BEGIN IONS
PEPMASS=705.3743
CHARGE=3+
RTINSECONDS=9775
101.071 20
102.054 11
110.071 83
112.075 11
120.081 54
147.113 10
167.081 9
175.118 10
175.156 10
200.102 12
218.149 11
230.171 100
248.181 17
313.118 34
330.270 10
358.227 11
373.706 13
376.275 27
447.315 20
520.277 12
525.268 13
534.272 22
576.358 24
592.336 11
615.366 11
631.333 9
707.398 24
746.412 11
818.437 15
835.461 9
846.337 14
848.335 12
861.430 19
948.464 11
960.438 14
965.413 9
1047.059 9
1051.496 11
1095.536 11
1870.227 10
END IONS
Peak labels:
376.275 → y1 +K[TMT6plex]
447.315 → y2 +A
576.358 → y3 +E
707.398 → y4 +M
835.461 → y5 +Q
615.366 → b3 +QK[TMT6plex]E
746.412 → b4 +M
373.706 → b4++
861.430 → b5 +D
948.464 → b6 +S
1095.536 → b7 +F
818.437 → y5-NH3
631.333 → b9-H2O++
101.071 → a1
102.054 → imm(E)
120.081 → imm(F)
230.171 → intact tag
Match: QK[TMT6plex]EMDSFLAQMEAK[TMT6plex]
Assignment confidence: near certain, 98%
Alternative assignments: none found
Chemical formula: C86[13C]8H154N20[15N]2O28S2
Monoisotopic mass: 2113.0953 Da
Share of listed intensity explained: 52%
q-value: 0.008
Source protein: DnaJ homolog subfamily C member 9 (Dnajc9, Q91WN1)
Measured neutral mass: 2113.101 Da
Residues whose order the peaks leave open: Q1-E3, L8-A9

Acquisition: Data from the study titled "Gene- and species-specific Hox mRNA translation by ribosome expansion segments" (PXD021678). The material is from Mus musculus. Conditions of this sample: strain: C3H/10T1/2; material: cell lysate; extract: 4xS1m aptamer RNA pulldown, RNase A eluate. Digestion was done with trypsin. Precursors were fragmented using HCD; instrument: LTQ Orbitrap Elite.